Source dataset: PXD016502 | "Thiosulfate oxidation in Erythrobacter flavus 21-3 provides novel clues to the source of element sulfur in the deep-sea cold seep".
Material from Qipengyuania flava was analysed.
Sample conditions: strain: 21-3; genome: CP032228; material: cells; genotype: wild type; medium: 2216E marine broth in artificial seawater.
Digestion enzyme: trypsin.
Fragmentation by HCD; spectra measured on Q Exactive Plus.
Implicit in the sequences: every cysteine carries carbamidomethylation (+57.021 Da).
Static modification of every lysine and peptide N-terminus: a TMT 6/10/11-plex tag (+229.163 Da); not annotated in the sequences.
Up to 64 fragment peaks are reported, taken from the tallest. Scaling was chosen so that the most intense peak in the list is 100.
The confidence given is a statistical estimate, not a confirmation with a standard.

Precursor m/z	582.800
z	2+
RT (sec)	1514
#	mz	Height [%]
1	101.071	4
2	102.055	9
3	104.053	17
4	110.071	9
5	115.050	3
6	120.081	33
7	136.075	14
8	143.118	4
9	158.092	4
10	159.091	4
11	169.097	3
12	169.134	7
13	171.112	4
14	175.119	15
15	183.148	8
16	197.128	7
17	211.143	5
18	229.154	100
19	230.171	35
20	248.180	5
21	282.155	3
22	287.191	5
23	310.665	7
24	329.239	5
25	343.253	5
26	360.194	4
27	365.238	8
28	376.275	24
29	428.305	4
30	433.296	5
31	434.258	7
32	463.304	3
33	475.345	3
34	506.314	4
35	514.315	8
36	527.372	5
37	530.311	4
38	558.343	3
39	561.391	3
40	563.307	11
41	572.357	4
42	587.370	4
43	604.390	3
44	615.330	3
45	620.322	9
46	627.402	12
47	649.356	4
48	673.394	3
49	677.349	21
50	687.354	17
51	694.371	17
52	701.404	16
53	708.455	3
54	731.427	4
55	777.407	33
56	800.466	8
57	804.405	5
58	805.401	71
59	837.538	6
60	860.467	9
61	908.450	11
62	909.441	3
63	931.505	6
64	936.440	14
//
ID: GFEGGQMPL, probability 99%
Modified residues: only the fixed ones | Chemical formula: C49[13C]4H82N11[15N]O15S | Calculated monoisotopic mass: 1163.5848 Da | Explained intensity: 55% | Cleavages seen: 6 of 8 | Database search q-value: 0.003 | Protein match: Large ribosomal subunit protein uL15 (rplO, A0A222ETG0) | Position in protein: 48-56 | Taxon: Qipengyuania flava | Measured neutral mass: 1163.585 Da | Stretches of unproven order: E3-G4, P8-L9
Fragment ions: 101.07: imm. Q, 102.06: imm. E, 104.05: imm. M, 115.05: int. GG, 120.08: imm. F, 211.14: y2-H2O, 229.15: y2, 230.17: cleaved tag, 287.19: b1, 360.19: y3, 434.26: b2, 620.32: b4, 677.35: b5, 777.41: a6, 805.40: b6, 908.45: a7, 936.44: b7